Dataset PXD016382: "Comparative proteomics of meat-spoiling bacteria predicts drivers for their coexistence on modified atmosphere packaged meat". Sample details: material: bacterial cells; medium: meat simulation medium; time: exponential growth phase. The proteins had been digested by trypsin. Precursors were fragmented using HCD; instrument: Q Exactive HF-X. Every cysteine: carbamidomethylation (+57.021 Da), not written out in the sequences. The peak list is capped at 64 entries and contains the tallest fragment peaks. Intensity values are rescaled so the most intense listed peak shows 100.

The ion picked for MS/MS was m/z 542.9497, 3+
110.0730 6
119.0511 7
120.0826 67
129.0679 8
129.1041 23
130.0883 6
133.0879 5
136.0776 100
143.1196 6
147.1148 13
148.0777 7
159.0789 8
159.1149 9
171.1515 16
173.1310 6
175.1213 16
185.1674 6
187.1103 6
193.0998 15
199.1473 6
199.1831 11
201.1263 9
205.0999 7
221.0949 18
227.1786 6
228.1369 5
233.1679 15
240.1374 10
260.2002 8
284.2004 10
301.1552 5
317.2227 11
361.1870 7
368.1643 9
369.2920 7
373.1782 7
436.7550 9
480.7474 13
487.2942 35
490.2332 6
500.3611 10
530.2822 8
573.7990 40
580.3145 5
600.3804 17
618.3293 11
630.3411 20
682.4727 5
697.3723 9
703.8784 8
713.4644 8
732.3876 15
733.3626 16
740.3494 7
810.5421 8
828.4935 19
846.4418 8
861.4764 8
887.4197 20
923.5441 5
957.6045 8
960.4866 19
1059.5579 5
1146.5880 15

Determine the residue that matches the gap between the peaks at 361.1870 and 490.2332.
The match is glutamate (E): gap 129.0462, residue mass 129.0426.

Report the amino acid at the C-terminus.
Arginine (R)

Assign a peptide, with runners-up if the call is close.
1. YGFISVNLDKEGER - very high

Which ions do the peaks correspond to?
y1 +R = 175.1213; y3 +GE = 361.1870; y4 +E = 490.2332; y5 +K = 618.3293; y6 +D = 733.3626; y7 +L = 846.4418; y8 +N = 960.4866; y8++ = 480.7474; y9 +V = 1059.5579; y9++ = 530.2822; y10 +S = 1146.5880; y10++ = 573.7990; y11++ +I = 630.3411; y12++ +F = 703.8784; y13++ +G = 732.3876; b2 +YG = 221.0949; b3 +F = 368.1643; y5-NH3++ = 301.1552; a2 = 193.0998; internal SV-CO = 159.1149; internal IS-CO = 173.1310; internal SV = 187.1103; internal IS = 201.1263; internal GF = 205.0999; internal NL = 228.1369; imm. F = 120.0826; imm. Y = 136.0776
Probably mixed in: GTVDILPGVSK [z=2] - y1 = 147.1148; b2 = 159.0789; b4 = 373.1782; y5 = 487.2942; y6 = 600.3804; y7 = 713.4644; y8 = 828.4935